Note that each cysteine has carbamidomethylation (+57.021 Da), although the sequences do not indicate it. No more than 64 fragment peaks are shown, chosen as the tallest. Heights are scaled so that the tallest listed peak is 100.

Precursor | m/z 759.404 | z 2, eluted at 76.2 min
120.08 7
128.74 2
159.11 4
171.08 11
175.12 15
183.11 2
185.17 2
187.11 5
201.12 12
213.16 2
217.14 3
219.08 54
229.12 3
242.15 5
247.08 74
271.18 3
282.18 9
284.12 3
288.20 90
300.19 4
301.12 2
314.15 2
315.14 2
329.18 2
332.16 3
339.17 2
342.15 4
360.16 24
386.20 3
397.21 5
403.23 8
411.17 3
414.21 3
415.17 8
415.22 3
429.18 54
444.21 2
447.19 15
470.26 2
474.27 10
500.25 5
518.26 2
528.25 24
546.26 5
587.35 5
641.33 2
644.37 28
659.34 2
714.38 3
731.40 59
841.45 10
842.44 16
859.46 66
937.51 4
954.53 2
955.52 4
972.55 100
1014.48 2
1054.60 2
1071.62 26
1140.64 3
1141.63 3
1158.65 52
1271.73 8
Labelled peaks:
175.12: y1 +R
288.20: y2 +I
403.23: y3 +D
474.27: y4 +A
587.35: y5 +L
644.37: y6 +G
731.40: y7 +S
859.46: y8 +Q
972.55: y9 +L
1071.62: y10 +V
1158.65: y11 +S
1271.73: y12 +L
247.08: b2 +DM
360.16: b3 +L
447.19: b4 +S
546.26: b5 +V
659.34: b6 +L
271.18: y2-NH3
386.20: y3-NH3
714.38: y7-NH3
841.45: y8-H2O
842.44: y8-NH3
954.53: y9-H2O
955.52: y9-NH3
1054.60: y10-NH3
1140.64: y11-H2O
1141.63: y11-NH3
342.15: b3-H2O
429.18: b4-H2O
528.25: b5-H2O
641.33: b6-H2O
219.08: a2
332.16: a3
518.26: a5
159.11: internal SV-CO
183.11: internal LS-H2O
185.17: internal VL-CO
187.11: internal SV
201.12: internal LS
213.16: internal VL
229.12: internal DI
242.15: internal LQ
282.18: internal LSV-H2O
300.19: internal LSV
329.18: internal LQS
Putative peptide: DMLSVLQSGLADIR
Assignment confidence: confident
Runners-up: none
PTMs: none
Formula: C64H112N18O22S
Theoretical neutral mass: 1516.7919 Da
Explained intensity: 92%
Backbone bonds with an ion: 12 of 13
Protein: Valine--tRNA ligase (valS, A0A857DKL6)
Taxon: Dehalobacter restrictus
Residues the ladder does not order: D1-M2

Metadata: This one is from Dehalobacter restrictus. The proteins had been digested by trypsin. The spectra come from Orbitrap Exploris 480, and fragmentation was by HCD.